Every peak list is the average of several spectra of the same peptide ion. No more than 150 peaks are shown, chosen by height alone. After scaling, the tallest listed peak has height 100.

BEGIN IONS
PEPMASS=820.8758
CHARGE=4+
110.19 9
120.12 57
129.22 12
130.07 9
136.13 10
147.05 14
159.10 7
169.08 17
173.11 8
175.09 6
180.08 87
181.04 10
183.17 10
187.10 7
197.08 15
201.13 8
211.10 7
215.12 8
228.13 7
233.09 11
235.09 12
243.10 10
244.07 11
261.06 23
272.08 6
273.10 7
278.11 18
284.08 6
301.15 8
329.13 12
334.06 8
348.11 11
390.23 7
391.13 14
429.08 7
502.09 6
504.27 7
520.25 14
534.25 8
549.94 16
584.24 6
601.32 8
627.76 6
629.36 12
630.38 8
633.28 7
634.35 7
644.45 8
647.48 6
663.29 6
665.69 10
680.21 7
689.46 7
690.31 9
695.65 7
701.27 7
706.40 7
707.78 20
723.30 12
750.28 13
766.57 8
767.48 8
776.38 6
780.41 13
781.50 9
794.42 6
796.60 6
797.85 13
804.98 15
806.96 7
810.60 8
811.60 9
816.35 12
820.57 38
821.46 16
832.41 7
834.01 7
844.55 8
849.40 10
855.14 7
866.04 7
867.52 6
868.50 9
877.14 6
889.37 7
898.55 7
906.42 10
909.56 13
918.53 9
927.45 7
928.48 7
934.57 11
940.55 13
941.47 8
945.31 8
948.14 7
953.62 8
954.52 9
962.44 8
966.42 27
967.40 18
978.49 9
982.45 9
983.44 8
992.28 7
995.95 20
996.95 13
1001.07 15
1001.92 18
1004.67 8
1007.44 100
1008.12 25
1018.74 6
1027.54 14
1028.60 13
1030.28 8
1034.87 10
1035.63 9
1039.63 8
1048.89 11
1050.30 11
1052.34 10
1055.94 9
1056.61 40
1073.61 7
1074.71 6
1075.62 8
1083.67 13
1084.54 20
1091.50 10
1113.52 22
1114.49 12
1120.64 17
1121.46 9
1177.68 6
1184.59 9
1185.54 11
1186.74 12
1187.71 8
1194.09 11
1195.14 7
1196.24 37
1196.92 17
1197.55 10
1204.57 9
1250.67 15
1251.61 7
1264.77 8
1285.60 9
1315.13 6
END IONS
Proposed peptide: LM(ox)SLQ(deam)YHPESSPGPHDSDTAFGEFIELMK (prob. 0.99)
Mods: oxidation on M2 and deamidation on Q5; Intensity explained: 32%; Backbone bonds with an ion: 18 of 28; Order not shown by the fragments: L4-Y6, P8-S10, P12-D18
Fragment assignments: y1 at 147.05, y2 at 278.11, y3 at 391.13, y4 at 520.25, y5 at 633.28, y6 at 780.41, y7 at 909.56, y8 at 966.42, y9 at 1113.52, y10 at 1184.59, y11 at 1285.60, y18^2 at 995.95, y19^2 at 1039.63, y22^2 at 1196.24, y23^2 at 1264.77, y27^3 at 1007.44, y28^3 at 1056.61, b3 at 348.11, b19^2 at 1048.89, b20^2 at 1084.54, b22^2 at 1186.74, b2-H2O at 243.10, b10-H2O at 1185.54, a2 at 233.09, H immonium at 110.19, F immonium at 120.12, Y immonium at 136.13, y6+i at 781.50, y8+i at 967.40, y9+i at 1114.49

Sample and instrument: Derived from Zea mays. Fragmentation by HCD. Fragments were measured at unit resolution, so match them within 0.5 m/z.